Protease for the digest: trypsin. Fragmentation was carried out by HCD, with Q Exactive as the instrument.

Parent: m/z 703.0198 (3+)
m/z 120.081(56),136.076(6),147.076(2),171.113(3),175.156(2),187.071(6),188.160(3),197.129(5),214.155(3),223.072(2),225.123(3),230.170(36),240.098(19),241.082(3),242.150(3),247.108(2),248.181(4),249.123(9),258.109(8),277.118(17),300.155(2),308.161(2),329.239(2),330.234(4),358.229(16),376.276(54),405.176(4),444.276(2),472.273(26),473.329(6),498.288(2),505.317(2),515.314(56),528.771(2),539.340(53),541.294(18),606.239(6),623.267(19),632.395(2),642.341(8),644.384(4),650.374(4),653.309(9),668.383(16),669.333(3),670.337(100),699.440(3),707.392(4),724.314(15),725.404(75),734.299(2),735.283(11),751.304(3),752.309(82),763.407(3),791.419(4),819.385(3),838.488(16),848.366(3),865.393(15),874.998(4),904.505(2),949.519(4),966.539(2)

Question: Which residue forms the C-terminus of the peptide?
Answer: Lysine (K)

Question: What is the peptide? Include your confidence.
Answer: [TMT6plex]-QNC[Trioxidation]ELFEQLGEYK[TMT6plex] 90%

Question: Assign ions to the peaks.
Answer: 120.081 = imm. F, 136.076 = imm. Y, 171.113 = internal-LG, 187.071 = internal-GE, 214.155 = internal-QL-CO, 230.170 = cleaved tag, 240.098 = internal-EQ-H2O, 242.150 = internal-QL, 249.123 = internal-FE-CO, 258.109 = internal-EQ, 277.118 = internal-FE, 300.155 = internal-LGE, 330.234 = a1, 358.229 = b1, 376.276 = y1, 405.176 = internal-FEQ, 444.276 = a2, 472.273 = b2, 539.340 = y2, 606.239 = b3-NH3, 623.267 = b3, 650.374 = y3-H2O, 668.383 = y3, 707.392 = y4-H2O, 724.314 = a4, 725.404 = y4, 734.299 = b4-H2O, 735.283 = b4-NH3, 752.309 = b4, 838.488 = y5, 848.366 = b5-NH3, 865.393 = b5, 949.519 = y6-NH3, 966.539 = y6

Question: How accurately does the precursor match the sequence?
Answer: Compared with the calculated m/z (703.0188), the error amounts to +1.4 ppm.

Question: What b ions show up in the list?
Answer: b1, b2, b3, b4 and b5.

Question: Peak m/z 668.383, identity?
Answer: That's y3 at m/z 668.383, in other words the last 3 residues (EYK), charge 1+.